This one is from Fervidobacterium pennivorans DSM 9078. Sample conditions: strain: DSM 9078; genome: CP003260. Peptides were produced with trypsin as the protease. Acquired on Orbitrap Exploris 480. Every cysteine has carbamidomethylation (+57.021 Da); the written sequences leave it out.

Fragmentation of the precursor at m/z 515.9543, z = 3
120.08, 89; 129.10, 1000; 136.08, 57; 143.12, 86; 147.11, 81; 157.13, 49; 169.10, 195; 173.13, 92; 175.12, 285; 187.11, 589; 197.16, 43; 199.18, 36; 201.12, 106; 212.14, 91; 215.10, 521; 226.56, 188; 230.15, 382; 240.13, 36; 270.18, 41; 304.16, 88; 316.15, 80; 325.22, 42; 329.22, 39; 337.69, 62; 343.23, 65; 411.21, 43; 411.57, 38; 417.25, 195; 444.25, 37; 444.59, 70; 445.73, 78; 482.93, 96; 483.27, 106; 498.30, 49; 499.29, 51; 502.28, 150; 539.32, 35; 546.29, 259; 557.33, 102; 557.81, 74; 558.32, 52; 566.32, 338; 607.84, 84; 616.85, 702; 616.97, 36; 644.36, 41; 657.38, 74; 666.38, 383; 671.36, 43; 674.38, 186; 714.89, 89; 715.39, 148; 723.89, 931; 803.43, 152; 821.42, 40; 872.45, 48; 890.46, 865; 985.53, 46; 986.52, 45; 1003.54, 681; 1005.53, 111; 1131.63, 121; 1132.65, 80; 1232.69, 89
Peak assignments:
mz,ion
175.12,y1
304.16,y2
417.25,y3
546.29,y4
674.38,y5
337.69,y5^2+
803.43,y6
890.46,y7
445.73,y7^2+
1003.54,y8
502.28,y8^2+
1131.63,y9
566.32,y9^2+
1232.69,y10
616.85,y10^2+
411.57,y10^3+
666.38,y11^2+
444.59,y11^3+
723.89,y12^2+
482.93,y12^3+
215.10,b2
872.45,y7-H2O
985.53,y8-H2O
986.52,y8-NH3
557.81,y9-NH3^2+
607.84,y10-H2O^2+
657.38,y11-H2O^2+
714.89,y12-H2O^2+
187.11,a2
173.13,internal-VT-CO
201.12,internal-VT
212.14,internal-TK-H2O
230.15,internal-TK
316.15,internal-DVT
325.22,internal-TKL-H2O
329.22,internal-VTK
343.23,internal-TKL
483.27,y12^3+ isotope
Peptide: VDVTKLSEKELER (prob. 99%)
Elemental formula: C66H116N18O24
Theoretical neutral mass: 1544.8410 Da
Intensity explained: 75%
Bonds covered: 12 of 12
Protein: Glutamate dehydrogenase (Ferpe_1357, H9UD41)
Position in protein: 119-131
Taxon: Fervidobacterium pennivorans
Measured neutral mass: 1544.841 Da
Order not shown by the fragments: none